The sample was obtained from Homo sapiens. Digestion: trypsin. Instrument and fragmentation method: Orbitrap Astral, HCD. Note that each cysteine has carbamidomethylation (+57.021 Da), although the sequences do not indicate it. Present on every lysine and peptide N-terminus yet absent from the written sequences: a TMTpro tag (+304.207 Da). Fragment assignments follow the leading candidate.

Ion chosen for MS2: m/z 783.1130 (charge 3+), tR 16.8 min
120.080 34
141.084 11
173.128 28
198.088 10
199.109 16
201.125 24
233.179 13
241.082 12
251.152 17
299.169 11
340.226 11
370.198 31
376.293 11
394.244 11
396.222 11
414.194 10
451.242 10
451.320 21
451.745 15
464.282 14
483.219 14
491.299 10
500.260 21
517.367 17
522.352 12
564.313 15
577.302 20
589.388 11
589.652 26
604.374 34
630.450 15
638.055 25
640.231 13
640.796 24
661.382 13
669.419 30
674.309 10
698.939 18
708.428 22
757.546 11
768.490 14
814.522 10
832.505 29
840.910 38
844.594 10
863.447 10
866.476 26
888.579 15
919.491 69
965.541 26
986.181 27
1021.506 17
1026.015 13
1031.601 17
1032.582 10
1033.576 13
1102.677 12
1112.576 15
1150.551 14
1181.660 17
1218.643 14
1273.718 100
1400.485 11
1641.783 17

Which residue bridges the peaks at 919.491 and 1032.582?
Spacing 113.091 -> leucine or isoleucine (L/I), residue mass 113.084.

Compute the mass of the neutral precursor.
Multiplying (m/z − 1.00728) by 3 gives a neutral mass of 2346.317 Da.

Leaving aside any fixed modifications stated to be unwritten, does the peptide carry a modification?
No.

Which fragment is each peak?
- y1, 451.32
- y2, 522.35
- y3, 669.42
- y4, 768.49
- b1, 491.30
- b2, 604.37
- b6, 919.49
- b7, 1032.58
- b9, 1218.64
- internal GGLA, 299.17
- imm(F), 120.08
- b7 isotope, 1033.58

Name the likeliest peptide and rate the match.
1) WISNGGLADIFTVFAK (99%)

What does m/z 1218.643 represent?
m/z 1218.643, ion b9, the first 9 residues (WISNGGLAD), charge 1+.

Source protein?
Very long-chain specific acyl-CoA dehydrogenase, mitochondrial (ACADVL, P49748), residues 249 to 264.

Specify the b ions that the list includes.
b1, b2, b6, b7 and b9.

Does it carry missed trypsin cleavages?
No site was missed.